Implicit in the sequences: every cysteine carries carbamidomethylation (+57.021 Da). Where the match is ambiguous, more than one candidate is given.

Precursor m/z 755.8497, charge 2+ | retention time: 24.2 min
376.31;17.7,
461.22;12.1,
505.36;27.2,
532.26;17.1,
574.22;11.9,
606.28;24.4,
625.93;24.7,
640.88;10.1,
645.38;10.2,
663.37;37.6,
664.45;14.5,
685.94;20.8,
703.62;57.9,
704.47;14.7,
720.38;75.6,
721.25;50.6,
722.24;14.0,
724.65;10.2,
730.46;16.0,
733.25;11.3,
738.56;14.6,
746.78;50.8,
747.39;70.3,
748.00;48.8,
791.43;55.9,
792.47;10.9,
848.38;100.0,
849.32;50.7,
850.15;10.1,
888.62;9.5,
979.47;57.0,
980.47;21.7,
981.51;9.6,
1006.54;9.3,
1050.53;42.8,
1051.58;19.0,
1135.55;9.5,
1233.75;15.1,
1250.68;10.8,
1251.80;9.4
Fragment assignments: y3 (376.31), y4 (505.36), y5 (606.28), y7 (791.43), y8 (848.38), y9 (979.47), y10 (1050.53), y12 (1250.68), y12²⁺ (625.93), b4 (461.22), b5 (532.26), b6 (663.37), b10 (1006.54), b11 (1135.55), b6-H2O (645.38), y6 or b7 (720.38), parent-H2O²⁺ (746.78), b6+i (664.45), y7+i (792.47), y8+i (849.32), y9+i (980.47), y10+i (1051.58), y12+i (1251.80)
Call: LFAEAMGANTENSR - 99%
Mods: none
Calculated mass: 1509.6882 Da
Precursor error: -2.2 ppm
Share of listed intensity explained: 64%
Bond coverage: 8 of 13
Neutral mass: 1509.685 Da
Stretches of unproven order: L1-F2, A3-E4, A8-N9, N12-R14

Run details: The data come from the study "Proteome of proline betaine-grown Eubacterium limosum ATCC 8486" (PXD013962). Species of origin: Eubacterium limosum. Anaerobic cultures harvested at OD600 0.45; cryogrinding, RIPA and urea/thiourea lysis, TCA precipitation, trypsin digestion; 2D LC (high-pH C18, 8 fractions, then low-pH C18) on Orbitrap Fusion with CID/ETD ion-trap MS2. Sample conditions: strain: ATCC 8486; material: cells; medium: defined medium with 50 mM proline betaine; treatment: growth substrate proline betaine. Proteolysis was carried out with trypsin. Instrument: Orbitrap Fusion. The fragment scans are low resolution (about ±0.5 m/z).